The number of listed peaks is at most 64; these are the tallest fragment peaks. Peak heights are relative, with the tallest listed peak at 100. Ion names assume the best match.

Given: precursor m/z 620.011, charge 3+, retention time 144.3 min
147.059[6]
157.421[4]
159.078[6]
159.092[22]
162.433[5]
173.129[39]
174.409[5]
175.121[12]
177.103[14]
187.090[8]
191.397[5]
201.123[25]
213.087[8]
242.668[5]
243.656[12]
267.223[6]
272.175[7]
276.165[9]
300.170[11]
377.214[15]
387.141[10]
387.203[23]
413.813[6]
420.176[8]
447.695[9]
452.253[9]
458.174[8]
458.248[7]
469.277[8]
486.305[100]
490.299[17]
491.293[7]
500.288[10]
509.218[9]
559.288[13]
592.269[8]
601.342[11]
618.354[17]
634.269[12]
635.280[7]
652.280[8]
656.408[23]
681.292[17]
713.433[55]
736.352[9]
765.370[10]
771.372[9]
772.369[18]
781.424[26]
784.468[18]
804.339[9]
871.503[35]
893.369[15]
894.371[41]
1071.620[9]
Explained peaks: 159.08 = int(SA), 159.09 = immonium W, 173.13 = a2, 175.12 = y1, 201.12 = b2, 243.66 = y4 2+, 272.18 = int(WL-CO), 276.17 = y2, 300.17 = int(WL), 387.20 = b3, 469.28 = y4-NH3, 486.31 = y4, 500.29 = b4, 656.41 = y6, 713.43 = y7, 784.47 = y8, 871.50 = y9, 1071.62 = y11
Best hit: TVWLWTSLSAGGIPLTR
Chance of being right: 99%
Could also be: n/a
Molecular formula: C87H136N22O23
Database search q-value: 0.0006
Observed mass: 1857.011 Da

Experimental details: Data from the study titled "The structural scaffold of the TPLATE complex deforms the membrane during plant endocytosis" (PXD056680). Origin (species): Arabidopsis thaliana. Protease for the digest: trypsin.